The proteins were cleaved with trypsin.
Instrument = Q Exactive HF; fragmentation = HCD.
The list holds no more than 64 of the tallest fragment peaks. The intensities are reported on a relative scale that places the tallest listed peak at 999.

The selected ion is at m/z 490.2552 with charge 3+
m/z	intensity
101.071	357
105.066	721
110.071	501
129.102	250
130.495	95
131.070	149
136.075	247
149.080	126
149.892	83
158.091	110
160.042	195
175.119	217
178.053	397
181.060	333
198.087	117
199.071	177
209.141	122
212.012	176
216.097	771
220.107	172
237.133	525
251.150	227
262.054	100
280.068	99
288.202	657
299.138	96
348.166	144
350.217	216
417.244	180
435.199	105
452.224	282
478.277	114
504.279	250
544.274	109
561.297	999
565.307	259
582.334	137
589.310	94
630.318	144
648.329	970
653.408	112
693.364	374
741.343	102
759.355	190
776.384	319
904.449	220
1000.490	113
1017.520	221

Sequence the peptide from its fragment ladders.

Taking the precursor at m/z 490.2552 with its charge of 3+, we get a neutral mass of 1467.744 Da.

For the y series, read from the C-terminus and start from water plus a proton (19.018):
y1 175.119: +156.101 = R
y2 288.202: +113.083 = L/I
y3 417.244: +129.042 = E
y4 504.279: +87.035 = S
y5 561.297: +57.018 = G
y6 648.329: +87.032 = S
y7 776.384: +128.055 = Q
y8 904.449: +128.065 = Q
y9 1017.520: +113.071 = L/I
Gap from the last y ion to MH+: 451.23 = a gap (residues unknown)

b ladder from the N-terminus, baseline proton = 1.007:
b2 216.097: +215.090 = a mass that would fit N + T, or Q + S
b4 452.224: +236.127 = a mass that would fit H + V
b5 565.307: +113.083 = L/I
b6 693.364: +128.057 = Q

Together the steps give {215.090}{236.127}LQQSGSELR, with each open stretch written as its mass. Each L may be isoleucine.

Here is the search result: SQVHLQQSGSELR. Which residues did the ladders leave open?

- SQ: calculated 215.091, observed 215.090
- VH: calculated 236.127, observed 236.127
Whole peptide: calculated 1467.743 Da, measured 1467.744.

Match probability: 0.99
Assigned peaks: {"Q immonium": 101.071, "H immonium": 110.071, "y(1)-NH3": 158.091, "y(1)": 175.119, "b(2)-H2O": 198.087, "b(2)-NH3": 199.071, "internal VH-CO": 209.141, "b(2)": 216.097, "internal VH": 237.133, "internal HL": 251.150, "y(2)": 288.202, "internal VHL": 350.217, "y(3)": 417.244, "b(4)-NH3": 435.199, "b(4)": 452.224, "internal QVHL": 478.277, "y(4)": 504.279, "y(5)-NH3": 544.274, "y(5)": 561.297, "b(5)": 565.307, "y(6)-H2O": 630.318, "y(6)": 648.329, "b(6)": 693.364, "y(7)-NH3": 759.355, "y(7)": 776.384, "y(8)": 904.449, "y(9)": 1017.520}